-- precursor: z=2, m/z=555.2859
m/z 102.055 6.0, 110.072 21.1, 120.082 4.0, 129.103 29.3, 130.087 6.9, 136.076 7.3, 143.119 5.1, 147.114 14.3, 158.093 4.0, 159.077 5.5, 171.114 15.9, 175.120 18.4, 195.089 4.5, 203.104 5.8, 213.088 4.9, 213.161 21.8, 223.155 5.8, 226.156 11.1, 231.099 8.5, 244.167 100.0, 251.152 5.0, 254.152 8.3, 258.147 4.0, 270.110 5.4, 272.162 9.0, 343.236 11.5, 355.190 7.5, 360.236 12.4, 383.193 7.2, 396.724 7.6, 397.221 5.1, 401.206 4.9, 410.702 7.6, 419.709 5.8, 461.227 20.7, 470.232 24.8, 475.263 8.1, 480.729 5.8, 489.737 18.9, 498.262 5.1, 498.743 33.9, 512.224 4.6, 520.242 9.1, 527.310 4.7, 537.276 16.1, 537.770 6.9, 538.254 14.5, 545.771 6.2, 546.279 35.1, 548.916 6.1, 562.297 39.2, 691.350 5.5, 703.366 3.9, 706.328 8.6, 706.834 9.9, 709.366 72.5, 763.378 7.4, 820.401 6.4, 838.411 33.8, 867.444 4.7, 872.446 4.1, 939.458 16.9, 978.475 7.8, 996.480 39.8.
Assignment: LGTEFSDRGK (99%)
Chemical formula: C47H76N14O17 | Calculated mass: 1108.5513 Da | Explained intensity: 72% | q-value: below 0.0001 | Protein: Glutamyl-tRNA(Gln) amidotransferase subunit E (gatE, Q6LXT2) | Protein positions: 327-336 | Residues the ladder does not order: R8-G9
Annotated peaks:
a3: 244.167
y6: 709.366
y9: 996.480
y5: 562.297
prec-18^2: 546.279
y9^2: 498.743
y7: 838.411
y1-18: 129.103
y8^2: 470.232
y8-18^2: 461.227
y9-18^2: 489.737
y8: 939.458
b2: 171.114
y1: 147.114
y3: 360.236
b3: 272.162
internal TE: 231.099
b3-18: 254.152
y4: 475.263
y9-18: 978.475
y7-18^2: 410.702
y6^2: 355.190
b4-18: 383.193
y1-17: 130.087
y7-18: 820.401
immonium E: 102.055
y7^2: 419.709
internal TE-28: 203.104
internal GT: 159.077
y6-18: 691.350
a2: 143.119
internal TE-18: 213.088
b4: 401.206
immonium F: 120.082

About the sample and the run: Species in the dataset: Nitratidesulfovibrio vulgaris str. Hildenborough and Methanococcus maripaludis S2. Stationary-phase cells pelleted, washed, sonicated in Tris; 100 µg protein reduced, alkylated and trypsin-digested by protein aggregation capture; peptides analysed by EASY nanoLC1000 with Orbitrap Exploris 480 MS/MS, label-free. The sample: material: whole cells; medium: CCMA medium, anaerobic, 37 °C; time: stationary phase. The enzyme used for digestion was trypsin. Instrument: Orbitrap Exploris 480 (fragmentation by HCD).